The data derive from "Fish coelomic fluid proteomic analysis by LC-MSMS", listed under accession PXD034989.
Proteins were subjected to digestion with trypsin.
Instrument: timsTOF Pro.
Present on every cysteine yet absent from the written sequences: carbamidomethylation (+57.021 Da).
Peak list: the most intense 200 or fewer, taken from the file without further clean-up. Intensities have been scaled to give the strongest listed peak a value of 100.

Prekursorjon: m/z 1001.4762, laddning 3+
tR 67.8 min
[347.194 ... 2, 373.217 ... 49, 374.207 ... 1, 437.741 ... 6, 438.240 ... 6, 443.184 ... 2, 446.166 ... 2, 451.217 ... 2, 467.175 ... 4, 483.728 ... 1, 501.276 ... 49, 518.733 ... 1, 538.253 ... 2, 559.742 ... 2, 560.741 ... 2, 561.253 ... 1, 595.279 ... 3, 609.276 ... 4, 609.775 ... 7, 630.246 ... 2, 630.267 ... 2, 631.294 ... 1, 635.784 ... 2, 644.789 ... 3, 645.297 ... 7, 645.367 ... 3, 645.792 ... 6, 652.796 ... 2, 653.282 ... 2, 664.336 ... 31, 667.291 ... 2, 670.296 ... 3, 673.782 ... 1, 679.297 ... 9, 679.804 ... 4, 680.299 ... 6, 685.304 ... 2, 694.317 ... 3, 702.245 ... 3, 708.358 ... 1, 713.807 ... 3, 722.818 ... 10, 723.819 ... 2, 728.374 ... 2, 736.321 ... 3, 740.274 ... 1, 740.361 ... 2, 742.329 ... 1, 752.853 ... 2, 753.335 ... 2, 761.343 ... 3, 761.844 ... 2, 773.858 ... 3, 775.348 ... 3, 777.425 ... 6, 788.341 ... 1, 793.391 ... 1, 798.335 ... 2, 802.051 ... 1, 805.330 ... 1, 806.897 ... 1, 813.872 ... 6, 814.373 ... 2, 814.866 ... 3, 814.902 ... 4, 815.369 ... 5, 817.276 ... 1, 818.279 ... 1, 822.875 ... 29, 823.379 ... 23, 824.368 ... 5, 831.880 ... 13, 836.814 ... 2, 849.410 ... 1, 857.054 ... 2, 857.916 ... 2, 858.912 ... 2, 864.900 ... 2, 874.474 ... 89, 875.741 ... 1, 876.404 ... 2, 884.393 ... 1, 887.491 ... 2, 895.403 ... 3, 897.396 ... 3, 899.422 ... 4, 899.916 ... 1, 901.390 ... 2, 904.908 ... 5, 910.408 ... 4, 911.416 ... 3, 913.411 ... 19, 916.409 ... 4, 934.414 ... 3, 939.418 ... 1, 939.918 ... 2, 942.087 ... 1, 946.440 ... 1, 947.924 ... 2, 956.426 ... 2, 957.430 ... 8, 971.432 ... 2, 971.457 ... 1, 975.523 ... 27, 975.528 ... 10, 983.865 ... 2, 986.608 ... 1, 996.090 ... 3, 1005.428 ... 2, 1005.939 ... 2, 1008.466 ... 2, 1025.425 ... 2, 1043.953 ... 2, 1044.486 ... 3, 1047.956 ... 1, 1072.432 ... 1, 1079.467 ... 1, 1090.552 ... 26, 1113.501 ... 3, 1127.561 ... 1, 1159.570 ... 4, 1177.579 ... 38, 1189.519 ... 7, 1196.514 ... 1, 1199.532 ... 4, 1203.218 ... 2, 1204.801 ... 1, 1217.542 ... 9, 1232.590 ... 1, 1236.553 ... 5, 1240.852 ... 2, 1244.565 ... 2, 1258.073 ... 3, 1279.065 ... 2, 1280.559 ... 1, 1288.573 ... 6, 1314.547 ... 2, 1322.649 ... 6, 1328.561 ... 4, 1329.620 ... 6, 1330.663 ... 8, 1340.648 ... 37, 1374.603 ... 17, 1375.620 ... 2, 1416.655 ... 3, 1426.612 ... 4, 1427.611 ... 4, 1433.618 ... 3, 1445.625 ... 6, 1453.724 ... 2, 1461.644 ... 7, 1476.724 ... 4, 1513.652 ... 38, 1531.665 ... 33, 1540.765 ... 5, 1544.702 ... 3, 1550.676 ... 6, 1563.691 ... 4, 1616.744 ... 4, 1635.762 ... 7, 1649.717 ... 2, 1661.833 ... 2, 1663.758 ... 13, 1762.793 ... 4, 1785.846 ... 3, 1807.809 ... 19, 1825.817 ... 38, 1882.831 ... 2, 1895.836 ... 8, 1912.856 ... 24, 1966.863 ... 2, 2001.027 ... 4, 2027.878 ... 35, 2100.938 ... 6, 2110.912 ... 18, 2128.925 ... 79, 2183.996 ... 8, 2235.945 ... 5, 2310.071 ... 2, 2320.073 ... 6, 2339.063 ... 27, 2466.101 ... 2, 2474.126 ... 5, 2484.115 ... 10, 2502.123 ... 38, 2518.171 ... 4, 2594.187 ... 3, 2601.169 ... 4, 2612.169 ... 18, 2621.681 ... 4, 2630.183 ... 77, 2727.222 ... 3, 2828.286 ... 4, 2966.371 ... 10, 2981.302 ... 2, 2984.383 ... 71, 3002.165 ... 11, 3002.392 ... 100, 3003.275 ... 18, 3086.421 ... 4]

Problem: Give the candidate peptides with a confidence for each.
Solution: GYSEHQLTSDVASSSLYSDTPLYQPTR
Chance of being right: 99%
Alternative assignments: none

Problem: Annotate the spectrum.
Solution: 3002.392 prec, 874.474 y7, 2128.925 b20, 2630.183 b24, 501.276 y4, 373.217 y3, 1177.579 y10, 2502.123 b23, 1825.817 b17, 1340.648 y11, 2027.878 b19, 1531.665 b15-H2O, 664.336 y5, 822.875 b16-H2O^2, 2339.063 b22, 1090.552 y9, 1912.856 b18, 823.379 b16-H2O^2 13C, 913.411 b17^2, 1807.809 b17-H2O, 2110.912 b20-H2O, 2612.169 b24-H2O, 831.880 b16^2, 2484.115 b23-H2O, 722.818 b14-H2O^2, 975.528 y8, 1217.542 b11, 679.297 b13-H2O^2, 1895.836 b18-NH3, 1445.625 b14-NH3, 777.425 y6, 438.240 y7^2 13C, 2100.938 a20, 1322.649 y11-H2O, 437.741 y7^2, 1288.573 b12, 1540.765 y13, 2474.126 a23, 815.369 b7, 904.908 b17-NH3^2, 916.409 b8, 1159.570 y10-H2O, 1199.532 b11-H2O, 679.804 b13-H2O^2 13C, 609.276 b11^2, 467.175 YSDT internal, 2828.286 b26, 644.789 b12^2, 1113.501 b21^2, 775.348 b15^2, 1785.846 y16, 2727.222 b25, 947.924 b18-H2O^2, 1005.428 b19-H2O^2, 798.335 b7-NH3, 1453.724 y12, 451.217 SSLY internal, 559.742 b10^2, 857.916 y15^2, 635.784 b12-H2O^2, 374.207 PLY internal, 849.410 y15-NH3^2
Probably co-isolated: GASDNPCDPTYCGQFPESELETQAVAR/3 at m/z 1000.43, with 645.367 y6, 702.245 b7, 817.276 b8, 887.491 y8, 1476.724 y13